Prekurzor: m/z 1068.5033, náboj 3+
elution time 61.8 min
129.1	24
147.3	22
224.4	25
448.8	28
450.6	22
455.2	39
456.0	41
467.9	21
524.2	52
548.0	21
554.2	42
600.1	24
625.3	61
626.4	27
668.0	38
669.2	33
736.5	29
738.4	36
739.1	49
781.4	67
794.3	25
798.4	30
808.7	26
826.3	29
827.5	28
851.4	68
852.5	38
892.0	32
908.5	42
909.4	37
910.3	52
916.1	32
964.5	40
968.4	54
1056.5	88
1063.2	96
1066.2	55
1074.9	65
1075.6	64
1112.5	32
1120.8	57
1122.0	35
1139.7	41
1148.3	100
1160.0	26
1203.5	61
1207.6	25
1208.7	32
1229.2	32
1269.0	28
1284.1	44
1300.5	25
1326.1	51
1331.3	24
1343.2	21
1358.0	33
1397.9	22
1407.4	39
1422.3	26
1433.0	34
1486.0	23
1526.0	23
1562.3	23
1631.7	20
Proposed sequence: SDHDVNIQFPDKNDENQDQIIITGYER
ID confidence: 99%
Other possibilities: -
Elemental formula: C136H207N39O51
Matched intensity: 40%
Backbone bonds with an ion: 13 of 26
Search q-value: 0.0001
Neutral mass: 3202.488 Da
Fragment matches:
mz,ion
455.2,b4 or b8 2+
524.2,y4
554.2,b5
625.3,y5
626.4,y5 13C
738.4,y6
781.4,b7
808.7,y20 3+
851.4,y7
852.5,y7 13C
964.5,y8
968.4,y16 2+
1056.5,b18 2+ or b9
1074.9,y18 2+
1120.8,b19 2+
1148.3,y19 2+
1207.6,y10
1269.0,y21 2+
1326.1,y22 2+
1433.0,y24 2+

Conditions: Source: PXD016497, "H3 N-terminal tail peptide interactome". The origin of the sample is Xenopus laevis. Conditions of this sample: material: egg extract; extract: biotinylated H3.3 N-terminal tail peptide pull-down, streptavidin beads. Proteins were subjected to digestion with trypsin. Note that the data were acquired on Orbitrap Fusion with HCD fragmentation. Fragment tolerance: 0.5 m/z.